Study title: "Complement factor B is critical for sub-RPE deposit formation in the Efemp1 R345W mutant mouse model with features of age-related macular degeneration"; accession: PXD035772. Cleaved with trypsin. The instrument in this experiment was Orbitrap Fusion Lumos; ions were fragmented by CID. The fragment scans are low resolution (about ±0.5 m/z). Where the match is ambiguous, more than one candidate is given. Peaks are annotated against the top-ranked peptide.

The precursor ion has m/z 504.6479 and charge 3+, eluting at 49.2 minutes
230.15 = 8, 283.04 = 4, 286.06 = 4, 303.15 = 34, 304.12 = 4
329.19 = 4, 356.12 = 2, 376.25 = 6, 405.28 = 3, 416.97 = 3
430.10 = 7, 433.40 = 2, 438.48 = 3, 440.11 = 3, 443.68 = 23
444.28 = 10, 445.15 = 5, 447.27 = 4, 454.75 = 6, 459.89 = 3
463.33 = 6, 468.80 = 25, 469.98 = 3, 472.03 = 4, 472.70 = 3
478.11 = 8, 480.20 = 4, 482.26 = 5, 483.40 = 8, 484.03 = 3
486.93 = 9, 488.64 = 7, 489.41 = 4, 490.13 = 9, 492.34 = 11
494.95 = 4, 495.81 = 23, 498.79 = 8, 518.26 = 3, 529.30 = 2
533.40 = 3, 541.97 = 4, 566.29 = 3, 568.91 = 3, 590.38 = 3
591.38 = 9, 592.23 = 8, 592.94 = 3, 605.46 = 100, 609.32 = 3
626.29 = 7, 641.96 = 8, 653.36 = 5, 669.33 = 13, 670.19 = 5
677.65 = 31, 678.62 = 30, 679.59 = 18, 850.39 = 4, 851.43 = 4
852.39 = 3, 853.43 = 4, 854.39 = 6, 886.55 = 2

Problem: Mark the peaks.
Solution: 303.15 is y2, 329.19 is b1, 443.68 is b4++, 492.34 is y6++ or b5++, 498.79 is parent-H2O+++, 541.97 is y7++, 605.46 is b7++, 626.29 is y5, 669.33 is b8++, 886.55 is b4

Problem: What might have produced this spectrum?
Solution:
1) [+229.1629]-VTVK[+229.1629]PPEQR (98%)

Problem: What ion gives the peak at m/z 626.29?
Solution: The signal at m/z 626.29 corresponds to y5, namely the last 5 residues (PPEQR), charge 1+.

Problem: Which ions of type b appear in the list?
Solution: b1, b4, b7 and b8.